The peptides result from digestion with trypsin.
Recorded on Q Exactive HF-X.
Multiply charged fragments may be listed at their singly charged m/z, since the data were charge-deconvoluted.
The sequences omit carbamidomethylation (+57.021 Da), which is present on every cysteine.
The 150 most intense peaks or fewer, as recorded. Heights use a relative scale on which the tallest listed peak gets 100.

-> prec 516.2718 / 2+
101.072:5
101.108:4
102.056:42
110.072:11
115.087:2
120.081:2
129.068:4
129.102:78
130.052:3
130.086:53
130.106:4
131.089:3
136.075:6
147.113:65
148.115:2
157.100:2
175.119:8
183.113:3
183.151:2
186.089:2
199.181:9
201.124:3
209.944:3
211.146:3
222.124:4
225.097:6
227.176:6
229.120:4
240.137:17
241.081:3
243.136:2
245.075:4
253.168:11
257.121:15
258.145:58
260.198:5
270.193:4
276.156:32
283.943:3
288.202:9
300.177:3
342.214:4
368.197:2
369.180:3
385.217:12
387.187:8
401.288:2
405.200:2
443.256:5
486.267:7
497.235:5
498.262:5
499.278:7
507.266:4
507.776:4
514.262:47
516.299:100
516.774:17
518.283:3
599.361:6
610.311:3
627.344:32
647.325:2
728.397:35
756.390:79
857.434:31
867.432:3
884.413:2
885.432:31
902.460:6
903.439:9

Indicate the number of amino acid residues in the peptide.
8 residues in total.

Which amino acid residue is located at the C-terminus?
K (lysine).

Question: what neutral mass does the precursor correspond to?
The value is 1030.529 Da, the product of (m/z − 1.00728) and 2.

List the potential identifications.
LRDEIEEK
Match confidence: 99%
Other contenders: none in contention

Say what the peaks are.
101.108 imm K | 102.056 imm E | 129.102 y1-H2O+ | 130.086 y1-NH3+ | 130.106 y1-H2O+ isotope | 131.089 y1-NH3+ isotope | 147.113 y1+ | 148.115 y1+ isotope | 243.136 int. EI | 245.075 int. DE | 253.168 b2-NH3+ | 258.145 y2-H2O+ | 270.193 b2+ | 276.156 y2+ | 368.197 b3-NH3+ | 385.217 b3+ | 387.187 y3-H2O+ | 405.200 y3+ | 486.267 a4+ | 497.235 b4-NH3+ | 507.266 precursor-H2O++ | 514.262 b4+ | 518.283 y4+ | 627.344 b5+ | 647.325 y5+ | 728.397 a6+ | 756.390 b6+ | 857.434 a7+ | 885.432 b7+

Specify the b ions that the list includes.
b2, b3, b4, b5, b6 and b7.

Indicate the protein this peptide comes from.
Kinesin heavy chain isoform 5C (Kif5c, P56536), residues 720 to 727.